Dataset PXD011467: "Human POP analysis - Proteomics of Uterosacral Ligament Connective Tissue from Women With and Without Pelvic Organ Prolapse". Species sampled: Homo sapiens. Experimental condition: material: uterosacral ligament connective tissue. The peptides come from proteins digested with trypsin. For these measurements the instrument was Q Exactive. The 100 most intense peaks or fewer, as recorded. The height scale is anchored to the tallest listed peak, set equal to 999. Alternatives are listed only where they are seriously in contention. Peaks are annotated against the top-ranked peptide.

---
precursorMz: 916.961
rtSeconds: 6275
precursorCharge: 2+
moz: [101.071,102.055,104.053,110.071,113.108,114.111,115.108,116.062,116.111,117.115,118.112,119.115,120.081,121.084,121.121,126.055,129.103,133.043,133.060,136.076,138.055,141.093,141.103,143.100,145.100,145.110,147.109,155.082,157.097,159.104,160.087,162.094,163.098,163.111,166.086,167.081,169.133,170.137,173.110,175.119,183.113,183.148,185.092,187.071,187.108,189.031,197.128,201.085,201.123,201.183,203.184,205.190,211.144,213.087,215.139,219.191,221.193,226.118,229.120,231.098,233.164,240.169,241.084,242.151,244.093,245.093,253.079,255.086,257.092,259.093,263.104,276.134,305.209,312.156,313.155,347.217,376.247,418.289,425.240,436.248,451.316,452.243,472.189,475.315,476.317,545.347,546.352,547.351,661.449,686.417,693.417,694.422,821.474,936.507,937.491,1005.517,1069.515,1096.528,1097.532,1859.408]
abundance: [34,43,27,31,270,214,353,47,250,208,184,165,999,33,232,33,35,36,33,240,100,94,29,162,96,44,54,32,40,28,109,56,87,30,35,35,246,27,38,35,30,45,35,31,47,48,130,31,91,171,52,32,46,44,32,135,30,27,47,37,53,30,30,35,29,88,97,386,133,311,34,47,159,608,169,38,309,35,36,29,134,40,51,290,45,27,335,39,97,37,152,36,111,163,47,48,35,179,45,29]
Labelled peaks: 312.156 = internal-PVD, 115.108 = reporter ion, 546.352 = b3, 376.247 = b1, 475.315 = b2, 113.108 = reporter ion, 116.111 = reporter ion, 121.121 = reporter ion, 114.111 = reporter ion, 117.115 = reporter ion, 118.112 = reporter ion, 1096.528 = b7, 313.155 = y2, 119.115 = reporter ion, 936.507 = b6, 305.209 = tag ion, 693.417 = b4, 821.474 = b5, 1097.532 = b7 M+1, 476.317 = b2 M+1, 547.351 = b3 M+1, 425.240 = internal-PVDL, 133.043 = imm(C(cam)), 694.422 = b4 M+1, 166.086 = y1, 101.071 = imm(Q)
What it could be: {"(itraq8)-AVAFQDC(cam)PVDLFF": "high, 99%"}
Explained intensity: 44%; Backbone bonds with an ion: 9 of 12; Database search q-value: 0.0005; Protein: Collagen alpha-1(VI) chain (COL6A1, P12109); Position in protein: 28-40; Taxon: Homo sapiens; Measured neutral mass: 1831.907 Da; Peptide ends: one end was not made by the enzyme; Stretches of unproven order: P8-L11